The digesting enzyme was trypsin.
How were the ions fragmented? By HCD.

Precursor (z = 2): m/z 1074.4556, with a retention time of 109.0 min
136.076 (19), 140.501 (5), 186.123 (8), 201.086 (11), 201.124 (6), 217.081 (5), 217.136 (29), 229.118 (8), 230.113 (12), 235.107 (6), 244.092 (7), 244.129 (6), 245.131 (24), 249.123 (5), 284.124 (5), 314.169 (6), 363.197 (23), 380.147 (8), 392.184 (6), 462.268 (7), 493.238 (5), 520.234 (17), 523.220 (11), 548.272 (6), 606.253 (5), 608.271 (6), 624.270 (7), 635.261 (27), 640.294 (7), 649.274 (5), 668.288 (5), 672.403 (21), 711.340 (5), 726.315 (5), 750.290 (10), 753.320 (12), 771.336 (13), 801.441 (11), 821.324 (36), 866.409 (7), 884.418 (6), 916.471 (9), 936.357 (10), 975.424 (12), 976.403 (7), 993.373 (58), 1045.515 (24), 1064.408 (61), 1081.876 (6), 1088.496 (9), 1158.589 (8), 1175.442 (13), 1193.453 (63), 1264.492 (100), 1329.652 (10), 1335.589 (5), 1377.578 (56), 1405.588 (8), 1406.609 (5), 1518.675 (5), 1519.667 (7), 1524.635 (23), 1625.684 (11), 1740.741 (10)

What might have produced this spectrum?
MLYDTFLAEAGDADDRESE
Probability correct: 99%
Alternatives: none in contention

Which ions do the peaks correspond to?
136.076 → Y immonium
201.086 → internal AE
217.081 → y2-H2O
217.136 → a2
244.092 → internal AGD
245.131 → b2
249.123 → internal TF
314.169 → internal LAE
380.147 → internal YDT
520.234 → y4
523.220 → b4
606.253 → b5-H2O
624.270 → b5
635.261 → y5
750.290 → y6
753.320 → b6-H2O
771.336 → b6
821.324 → y7
866.409 → b7-H2O
884.418 → b7
936.357 → y8
993.373 → y9
1064.408 → y10
1175.442 → y11-H2O
1193.453 → y11
1264.492 → y12
1377.578 → y13
1524.635 → y14
1625.684 → y15

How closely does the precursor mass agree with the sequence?
By calculation the m/z is 1074.4573, which means an error of -1.6 ppm.